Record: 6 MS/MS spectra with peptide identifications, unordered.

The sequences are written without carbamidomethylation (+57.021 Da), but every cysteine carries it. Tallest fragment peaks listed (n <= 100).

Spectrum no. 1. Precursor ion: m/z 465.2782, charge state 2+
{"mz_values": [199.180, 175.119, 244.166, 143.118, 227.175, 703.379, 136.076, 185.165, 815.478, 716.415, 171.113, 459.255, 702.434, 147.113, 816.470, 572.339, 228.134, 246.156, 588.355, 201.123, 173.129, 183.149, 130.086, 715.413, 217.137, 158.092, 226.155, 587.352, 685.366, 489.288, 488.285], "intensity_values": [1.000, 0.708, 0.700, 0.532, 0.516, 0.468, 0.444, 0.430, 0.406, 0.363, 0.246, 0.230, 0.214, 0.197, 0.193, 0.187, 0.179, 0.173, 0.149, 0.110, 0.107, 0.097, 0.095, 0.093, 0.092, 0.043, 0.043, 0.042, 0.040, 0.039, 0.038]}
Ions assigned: {"130.086": "y(1)-NH3", "143.118": "int. LG-CO", "147.113": "y(1)", "171.113": "int. LG", "199.180": "a(2)", "226.155": "y(2)-H2O", "227.175": "b(2)", "228.134": "int. LGG", "244.166": "y(2)", "459.255": "y(5)", "572.339": "y(6)", "685.366": "y(7)-H2O", "703.379": "y(7)", "816.470": "y(8)"}
Ranked matches: {"ILMLGGTPK": "very high"}
Theoretical neutral mass: 928.5416 Da | Order taken from the database: G5-T7

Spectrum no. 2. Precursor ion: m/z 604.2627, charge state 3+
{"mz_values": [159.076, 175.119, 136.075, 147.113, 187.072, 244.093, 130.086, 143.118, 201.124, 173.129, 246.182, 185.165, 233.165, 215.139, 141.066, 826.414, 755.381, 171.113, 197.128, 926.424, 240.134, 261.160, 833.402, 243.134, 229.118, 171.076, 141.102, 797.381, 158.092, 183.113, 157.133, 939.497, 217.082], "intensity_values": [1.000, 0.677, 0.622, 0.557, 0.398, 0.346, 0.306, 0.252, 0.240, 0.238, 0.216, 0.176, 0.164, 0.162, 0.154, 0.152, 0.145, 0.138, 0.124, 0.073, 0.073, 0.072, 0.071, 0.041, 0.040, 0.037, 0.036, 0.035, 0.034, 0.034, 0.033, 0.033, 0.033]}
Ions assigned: {"130.086": "y(1)-NH3", "136.075": "immonium Y", "147.113": "y(1)", "159.076": "a(2)", "187.072": "b(2)", "201.124": "int. VE-CO", "229.118": "int. VE", "244.093": "b(3)", "246.182": "y(2)", "797.381": "y(6)", "926.424": "y(7)"}
Ranked matches: {"DAGMSAQSHEYCVEVK": "high"}
Theoretical neutral mass: 1809.7662 Da | Order taken from the database: D1-A2, M4-H9, Y11-E14

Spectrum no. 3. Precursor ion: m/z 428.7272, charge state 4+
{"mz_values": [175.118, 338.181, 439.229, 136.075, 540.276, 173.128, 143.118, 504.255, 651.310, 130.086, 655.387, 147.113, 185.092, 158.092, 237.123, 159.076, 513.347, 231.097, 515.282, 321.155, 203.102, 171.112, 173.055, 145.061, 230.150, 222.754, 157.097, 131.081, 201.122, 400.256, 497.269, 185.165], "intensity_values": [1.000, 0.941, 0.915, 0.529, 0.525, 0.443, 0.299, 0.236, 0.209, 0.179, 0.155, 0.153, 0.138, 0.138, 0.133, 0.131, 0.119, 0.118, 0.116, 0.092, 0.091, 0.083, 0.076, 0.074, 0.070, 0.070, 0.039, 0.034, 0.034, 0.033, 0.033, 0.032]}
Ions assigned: {"131.081": "int. GT-CO", "136.075": "immonium Y", "143.118": "int. GL-CO", "145.061": "a(2)", "158.092": "y(1)-NH3", "159.076": "int. GT", "171.112": "int. GL", "173.055": "b(2)", "175.118": "y(1)", "185.092": "int. TT-H2O", "203.102": "int. TT", "230.150": "int. TK", "231.097": "int. TE", "321.155": "y(2)-NH3", "338.181": "y(2)", "400.256": "int. GTKI", "439.229": "y(3)", "497.269": "b(5)-H2O", "515.282": "b(5)", "540.276": "y(4)", "651.310": "y(5)-H2O"}
Ranked matches: {"DGTKIKEGLTETTYR": "high"}
Theoretical neutral mass: 1710.8788 Da | Order taken from the database: D1-G2, T3-I5, K6-E11

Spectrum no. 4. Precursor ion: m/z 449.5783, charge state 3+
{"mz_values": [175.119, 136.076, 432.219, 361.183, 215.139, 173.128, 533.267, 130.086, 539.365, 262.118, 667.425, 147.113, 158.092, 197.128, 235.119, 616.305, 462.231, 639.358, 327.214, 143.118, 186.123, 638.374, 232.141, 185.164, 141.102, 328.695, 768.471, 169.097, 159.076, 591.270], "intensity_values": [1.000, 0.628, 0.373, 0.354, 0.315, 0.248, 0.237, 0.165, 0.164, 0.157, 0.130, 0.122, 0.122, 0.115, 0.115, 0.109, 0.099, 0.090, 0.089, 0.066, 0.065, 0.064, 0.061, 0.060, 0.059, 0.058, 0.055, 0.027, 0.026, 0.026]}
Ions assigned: {"143.118": "a(2)", "158.092": "y(1)-NH3", "175.119": "y(1)", "327.214": "b(3)", "361.183": "y(3)", "432.219": "y(4)", "533.267": "y(5)", "539.365": "b(5)", "616.305": "y(6)-CH4SO", "667.425": "b(6)"}
Ranked matches: {"IGRLVQM[Oxidation]TAADR": "very high"}
Theoretical neutral mass: 1345.7136 Da | Order taken from the database: I1-R3, L4-V5, A10-D11

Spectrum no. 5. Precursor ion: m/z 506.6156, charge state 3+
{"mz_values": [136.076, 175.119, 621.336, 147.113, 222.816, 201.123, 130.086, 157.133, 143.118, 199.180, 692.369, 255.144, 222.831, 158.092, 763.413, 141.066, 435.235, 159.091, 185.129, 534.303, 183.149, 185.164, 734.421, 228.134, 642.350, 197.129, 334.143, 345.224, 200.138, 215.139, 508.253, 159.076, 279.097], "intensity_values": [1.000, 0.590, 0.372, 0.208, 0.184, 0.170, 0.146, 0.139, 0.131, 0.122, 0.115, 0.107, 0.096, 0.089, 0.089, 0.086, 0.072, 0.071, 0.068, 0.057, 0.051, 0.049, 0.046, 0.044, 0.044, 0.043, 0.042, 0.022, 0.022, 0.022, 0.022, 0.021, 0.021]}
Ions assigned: {"136.076": "immonium Y", "141.066": "int. AS-H2O", "157.133": "a(2)", "158.092": "y(1)-NH3", "159.076": "int. AS", "175.119": "y(1)", "185.129": "b(2)", "197.129": "int. TL-H2O", "215.139": "int. TL", "228.134": "int. GVA", "255.144": "y(2)-NH3", "435.235": "y(3)", "534.303": "y(4)", "621.336": "y(5)", "642.350": "b(7)", "692.369": "y(6)", "763.413": "y(7)"}
Ranked matches: {"IAEGVATLAASVYPR": "very high"}
Theoretical neutral mass: 1516.8249 Da | Order taken from the database: I1-A2, E3-T7, Y13-P14

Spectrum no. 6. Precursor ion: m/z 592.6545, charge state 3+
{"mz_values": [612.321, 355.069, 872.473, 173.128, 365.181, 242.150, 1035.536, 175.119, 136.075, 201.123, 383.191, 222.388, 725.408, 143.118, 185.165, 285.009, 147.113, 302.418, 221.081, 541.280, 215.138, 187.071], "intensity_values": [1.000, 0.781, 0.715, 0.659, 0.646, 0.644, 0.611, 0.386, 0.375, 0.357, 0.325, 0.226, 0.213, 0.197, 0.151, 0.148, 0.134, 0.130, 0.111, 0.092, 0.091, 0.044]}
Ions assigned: {"136.075": "immonium Y", "173.128": "int. TV-CO", "175.119": "y(1)", "187.071": "b(2)", "201.123": "int. TV", "215.138": "int. LT", "242.150": "int. LQ", "383.191": "b(4)-H2O", "541.280": "y(5)", "612.321": "y(6)", "725.408": "y(7)", "872.473": "y(8)", "1035.536": "y(9)"}
Ranked matches: {"EGLTVLQYFIATHGAR": "high"}
Theoretical neutral mass: 1774.9366 Da | Order taken from the database: E1-G2, L3-Q7, T12-A15

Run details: Proteins were digested with trypsin. Acquisition instrument: Q Exactive.